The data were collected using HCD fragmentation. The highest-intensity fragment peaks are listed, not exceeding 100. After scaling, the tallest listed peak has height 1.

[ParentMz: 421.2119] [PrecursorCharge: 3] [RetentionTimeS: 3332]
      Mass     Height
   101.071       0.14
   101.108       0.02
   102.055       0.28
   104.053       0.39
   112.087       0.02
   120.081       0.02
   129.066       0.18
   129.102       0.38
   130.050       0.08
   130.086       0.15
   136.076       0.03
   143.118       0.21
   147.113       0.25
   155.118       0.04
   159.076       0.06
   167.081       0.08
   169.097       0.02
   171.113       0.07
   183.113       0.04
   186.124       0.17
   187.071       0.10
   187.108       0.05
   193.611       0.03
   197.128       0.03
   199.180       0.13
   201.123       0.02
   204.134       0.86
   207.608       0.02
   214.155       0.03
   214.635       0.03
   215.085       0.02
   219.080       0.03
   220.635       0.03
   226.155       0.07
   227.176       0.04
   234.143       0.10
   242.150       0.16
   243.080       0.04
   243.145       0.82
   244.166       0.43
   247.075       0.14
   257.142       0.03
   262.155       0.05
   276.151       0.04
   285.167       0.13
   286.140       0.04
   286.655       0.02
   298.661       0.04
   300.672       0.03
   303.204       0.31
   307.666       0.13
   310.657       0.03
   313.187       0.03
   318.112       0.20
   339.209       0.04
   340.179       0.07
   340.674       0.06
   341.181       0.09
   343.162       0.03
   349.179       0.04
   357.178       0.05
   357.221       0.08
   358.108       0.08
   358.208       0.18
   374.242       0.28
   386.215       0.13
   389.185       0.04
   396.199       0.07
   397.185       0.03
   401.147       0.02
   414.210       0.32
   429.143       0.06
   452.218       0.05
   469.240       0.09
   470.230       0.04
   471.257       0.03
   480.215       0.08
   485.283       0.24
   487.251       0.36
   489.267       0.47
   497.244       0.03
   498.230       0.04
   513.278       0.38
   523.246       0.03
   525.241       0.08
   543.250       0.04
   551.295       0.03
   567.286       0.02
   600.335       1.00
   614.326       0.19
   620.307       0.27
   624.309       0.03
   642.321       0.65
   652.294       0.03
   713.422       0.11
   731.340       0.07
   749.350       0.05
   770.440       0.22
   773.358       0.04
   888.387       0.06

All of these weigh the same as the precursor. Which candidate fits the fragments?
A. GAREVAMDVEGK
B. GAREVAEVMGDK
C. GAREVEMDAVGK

Answer: C
Matched b and y ions per candidate: 10 for A, 10 for B and 19 for C.

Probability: 0.99
Fragment annotation: 101.071 -> a2, 101.108 -> imm. K, 102.055 -> imm. E, 104.053 -> imm. M, 112.087 -> imm. R-NH3, 129.066 -> b2, 129.102 -> y1-H2O, 130.086 -> y1-NH3, 143.118 -> int(AV-CO), 147.113 -> y1, 159.076 -> int(DA-CO), 171.113 -> int(AV), 186.124 -> y2-H2O, 187.071 -> int(DA), 187.108 -> y2-NH3, 204.134 -> y2, 207.608 -> b4(2+), 219.080 -> int(MD-CO), 247.075 -> int(MD), 257.142 -> b5(2+), 285.167 -> b3, 286.140 -> int(DAV), 303.204 -> y3, 310.657 -> y6(2+), 318.112 -> int(MDA), 343.162 -> int(DAVG), 374.242 -> y4, 386.215 -> a4, 396.199 -> b4-H2O, 397.185 -> b4-NH3, 414.210 -> b4, 471.257 -> y5-H2O, 480.215 -> b9(2+), 485.283 -> a5, 489.267 -> y5, 513.278 -> b5, 567.286 -> y10(2+), 614.326 -> a6, 620.307 -> y6, 624.309 -> b6-H2O, 642.321 -> b6, 731.340 -> y7-H2O, 749.350 -> y7, 773.358 -> b7, 888.387 -> b8